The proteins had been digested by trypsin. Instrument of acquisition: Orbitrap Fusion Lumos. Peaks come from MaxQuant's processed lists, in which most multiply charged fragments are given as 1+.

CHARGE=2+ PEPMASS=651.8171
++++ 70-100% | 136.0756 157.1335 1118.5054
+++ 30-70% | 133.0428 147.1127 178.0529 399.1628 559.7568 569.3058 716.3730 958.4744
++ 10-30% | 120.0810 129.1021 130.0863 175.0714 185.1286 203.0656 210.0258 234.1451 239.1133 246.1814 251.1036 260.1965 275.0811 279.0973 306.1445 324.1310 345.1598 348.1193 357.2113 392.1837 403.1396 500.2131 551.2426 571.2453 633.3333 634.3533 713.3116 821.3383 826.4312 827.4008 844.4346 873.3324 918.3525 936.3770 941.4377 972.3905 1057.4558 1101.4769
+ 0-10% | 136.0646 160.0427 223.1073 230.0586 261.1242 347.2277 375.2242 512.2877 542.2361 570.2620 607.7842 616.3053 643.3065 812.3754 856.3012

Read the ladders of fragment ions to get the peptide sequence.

The 2+ precursor at m/z 651.8171 corresponds to a neutral mass of 1301.620 Da.

Beginning at water plus a proton (19.018), read the y ions from the C-terminus:
y1 147.1127: +128.0949 = K
y2 246.1814: +99.0687 = V
y3 375.2242: +129.0428 = E
y4 512.2877: +137.0635 = H
y5 569.3058: +57.0181 = G
y6 716.3730: +147.0672 = F
y7 844.4346: +128.0616 = Q
y8 958.4744: +114.0398 = N
y9 1118.5054: +160.0310 = C(+57.02)
MH+ exceeds the last y ion by 184.12, corresponding to a gap, perhaps A + L/I

For the b series, read from the N-terminus and start from a proton (1.007):
b2 185.1286: +184.1213 = a gap, perhaps A + L/I
b3 345.1598: +160.0312 = C(+57.02)
b? 1057.4558: +712.2960 = an unresolved gap
Step from the last b ion to MH+ less water: 227.16 = a gap, perhaps K + V

Putting the steps together: [184.1213]C(cam)NQFGHEVK. This is not a full sequence.

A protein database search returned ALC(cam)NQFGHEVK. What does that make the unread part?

184.1213 = AL (calculated 184.121)
Calculated mass 1301.619 Da; observed 1301.620 Da.

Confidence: 99%
Fragment matches: 120.0810 = immonium F, 129.1021 = y1-H2O, 130.0863 = y1-NH3, 133.0428 = immonium C(cam), 147.1127 = y1, 157.1335 = a2, 185.1286 = b2, 246.1814 = y2, 275.0811 = C(cam)N internal, 324.1310 = GHE internal, 345.1598 = b3, 357.2113 = y3-H2O, 375.2242 = y3, 403.1396 = C(cam)NQ internal, 512.2877 = y4, 551.2426 = y9-NH3^2+, 559.7568 = y9^2+, 569.3058 = y5, 607.7842 = y10-NH3^2+, 643.3065 = precursor-NH3^2+, 716.3730 = y6, 827.4008 = y7-NH3, 844.4346 = y7, 958.4744 = y8, 1057.4558 = b9, 1101.4769 = y9-NH3, 1118.5054 = y9